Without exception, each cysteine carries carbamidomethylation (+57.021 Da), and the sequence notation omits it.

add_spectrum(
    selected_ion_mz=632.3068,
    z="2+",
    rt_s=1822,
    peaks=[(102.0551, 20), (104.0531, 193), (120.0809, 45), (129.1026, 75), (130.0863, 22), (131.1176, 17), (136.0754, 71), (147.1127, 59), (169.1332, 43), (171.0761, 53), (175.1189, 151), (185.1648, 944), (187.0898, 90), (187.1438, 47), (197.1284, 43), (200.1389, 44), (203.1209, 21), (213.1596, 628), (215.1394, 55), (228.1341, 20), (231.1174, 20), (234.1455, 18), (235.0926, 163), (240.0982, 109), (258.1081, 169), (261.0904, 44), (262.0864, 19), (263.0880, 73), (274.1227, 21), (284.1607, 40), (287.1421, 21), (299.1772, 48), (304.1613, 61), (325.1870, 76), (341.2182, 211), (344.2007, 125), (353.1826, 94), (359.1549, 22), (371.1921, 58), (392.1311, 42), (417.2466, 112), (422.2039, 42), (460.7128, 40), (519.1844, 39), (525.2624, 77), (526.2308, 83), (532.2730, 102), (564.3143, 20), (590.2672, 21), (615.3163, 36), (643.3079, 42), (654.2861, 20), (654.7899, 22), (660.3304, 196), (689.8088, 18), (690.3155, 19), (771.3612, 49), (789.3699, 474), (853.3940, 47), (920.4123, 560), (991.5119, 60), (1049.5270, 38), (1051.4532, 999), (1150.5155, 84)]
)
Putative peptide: LVMMEQDLER
Estimated probability: 99%
Calculated monoisotopic mass: 1262.5999 Da
Intensity explained: 76%
Bonds covered: 9 of 9
From protein: Tropomyosin (NEZAVI_LOCUS12627, A0A9P0MTQ3)
Protein positions: 169-178
Fragment annotation: 102.0551: imm. E, 104.0531: imm. M, 175.1189: y1, 185.1648: a2, 203.1209: internal-VM-CO, 213.1596: b2, 231.1174: internal-VM, 235.0926: internal-MM-CO, 240.0982: internal-EQ-H2O, 258.1081: internal-EQ, 261.0904: internal-ME, 263.0880: internal-MM, 304.1613: y2, 344.2007: b3, 392.1311: internal-MME, 417.2466: y3, 460.7128: y7(2+), 526.2308: y8(2+), 532.2730: y4, 643.3079: y5-NH3, 660.3304: y5, 771.3612: y6-H2O, 789.3699: y6, 920.4123: y7, 1051.4532: y8, 1150.5155: y9

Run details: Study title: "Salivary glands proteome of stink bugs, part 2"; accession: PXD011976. The origin of the sample is Nezara viridula. Experimental condition: material: salivary glands; sex and stage: mature female; extract: soluble protein extract, trypsin digest. The proteins underwent trypsin digestion. Source instrument: Q Exactive Plus.